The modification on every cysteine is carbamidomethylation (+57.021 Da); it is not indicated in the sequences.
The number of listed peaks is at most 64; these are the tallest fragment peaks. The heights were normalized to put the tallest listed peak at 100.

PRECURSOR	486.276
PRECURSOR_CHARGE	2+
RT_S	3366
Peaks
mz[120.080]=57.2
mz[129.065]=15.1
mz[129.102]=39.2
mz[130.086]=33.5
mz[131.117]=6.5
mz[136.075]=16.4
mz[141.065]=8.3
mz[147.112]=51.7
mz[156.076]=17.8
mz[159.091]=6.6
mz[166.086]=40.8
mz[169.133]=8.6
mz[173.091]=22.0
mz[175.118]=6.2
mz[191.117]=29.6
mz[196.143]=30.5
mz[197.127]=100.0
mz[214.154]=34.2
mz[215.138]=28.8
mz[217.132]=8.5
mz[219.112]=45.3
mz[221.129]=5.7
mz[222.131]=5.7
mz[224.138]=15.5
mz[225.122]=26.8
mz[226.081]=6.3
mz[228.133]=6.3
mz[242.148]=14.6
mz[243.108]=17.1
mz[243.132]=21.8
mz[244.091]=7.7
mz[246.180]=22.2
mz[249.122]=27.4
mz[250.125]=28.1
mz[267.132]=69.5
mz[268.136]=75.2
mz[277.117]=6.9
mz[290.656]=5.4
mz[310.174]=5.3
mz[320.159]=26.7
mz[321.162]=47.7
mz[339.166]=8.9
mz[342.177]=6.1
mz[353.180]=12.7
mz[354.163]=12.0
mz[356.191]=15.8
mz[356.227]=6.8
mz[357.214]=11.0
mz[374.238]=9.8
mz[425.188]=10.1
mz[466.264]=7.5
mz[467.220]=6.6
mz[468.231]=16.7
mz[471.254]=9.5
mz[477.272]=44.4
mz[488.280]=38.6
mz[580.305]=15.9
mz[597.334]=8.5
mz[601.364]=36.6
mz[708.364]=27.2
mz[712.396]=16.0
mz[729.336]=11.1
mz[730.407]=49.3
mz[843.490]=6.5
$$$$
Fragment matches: 147.112 = y1+ +K, 246.180 = y2+ +V, 374.238 = y3+ +Q, 488.280 = y4+ +N, 601.364 = y5+ +L, 730.407 = y6+ +E, 843.490 = y7+ +L, 242.148 = b2+ +QL, 129.102 = y1-H2O+, 130.086 = y1-NH3+, 356.227 = y3-H2O+, 357.214 = y3-NH3+, 471.254 = y4-NH3+, 712.396 = y6-H2O+, 224.138 = b2-H2O+, 225.122 = b2-NH3+, 353.180 = b3-H2O+, 354.163 = b3-NH3+, 466.264 = b4-H2O+, 580.305 = b5-H2O+, 708.364 = b6-H2O+, 214.154 = a2+, 477.272 = parent-H2O++, 342.177 = int(NQV), 356.191 = int(LNQ)
Proposed sequence: QLELNQVK (99%)
Elemental formula: C42H74N12O14 | Theoretical neutral mass: 970.5447 Da | Explained intensity: 39% | Bonds covered: 7 of 7 | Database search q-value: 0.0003 | Measured neutral mass: 970.537 Da | Residues the ladder does not order: none

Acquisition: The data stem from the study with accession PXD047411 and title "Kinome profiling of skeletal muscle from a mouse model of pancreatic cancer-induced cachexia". Sample: Mus musculus. Recorded for this sample: strain: C57BL/6J; material: quadriceps muscle; extract: multiplexed kinase inhibitor bead enrichment. Proteins were digested with trypsin. Instrument used: Q Exactive HF. Fragmentation used: HCD.